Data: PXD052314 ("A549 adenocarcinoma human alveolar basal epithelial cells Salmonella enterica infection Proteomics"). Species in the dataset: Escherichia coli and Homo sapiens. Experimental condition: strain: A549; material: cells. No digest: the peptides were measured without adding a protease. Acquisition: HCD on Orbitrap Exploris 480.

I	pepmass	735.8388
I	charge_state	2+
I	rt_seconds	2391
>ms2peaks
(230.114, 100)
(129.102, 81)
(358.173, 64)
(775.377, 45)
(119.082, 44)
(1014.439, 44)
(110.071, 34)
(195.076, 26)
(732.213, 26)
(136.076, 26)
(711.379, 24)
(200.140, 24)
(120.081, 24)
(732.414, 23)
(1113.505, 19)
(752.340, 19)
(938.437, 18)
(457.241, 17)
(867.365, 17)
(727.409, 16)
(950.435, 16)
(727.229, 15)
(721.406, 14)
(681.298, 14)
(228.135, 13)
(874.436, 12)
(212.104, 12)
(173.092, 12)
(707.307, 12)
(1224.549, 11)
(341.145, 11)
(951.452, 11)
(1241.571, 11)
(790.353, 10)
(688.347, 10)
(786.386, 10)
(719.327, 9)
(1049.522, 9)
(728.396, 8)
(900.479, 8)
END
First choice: TQQVFDAKNM(+15.99)MAA
Certainty: 70%
Alternatives: TQQVFDAKNMM(+15.99)AA (confidence 30%)
The site of the modification is ambiguous.
Protein's organism: Homo sapiens
Matched peaks (first sequence):
- 120.081: immonium F
- 200.140: internal-AK
- 212.104: b2-H2O
- 228.135: internal-QV
- 230.114: b2
- 341.145: b3-NH3
- 358.173: b3
- 457.241: b4
- 681.298: y6
- 688.347: y7-CH4SO
- 719.327: b6
- 752.340: y7
- 867.365: y8
- 950.435: y9-CH4SO
- 1014.439: y9
- 1113.505: y10
- 1224.549: y11-NH3
- 1241.571: y11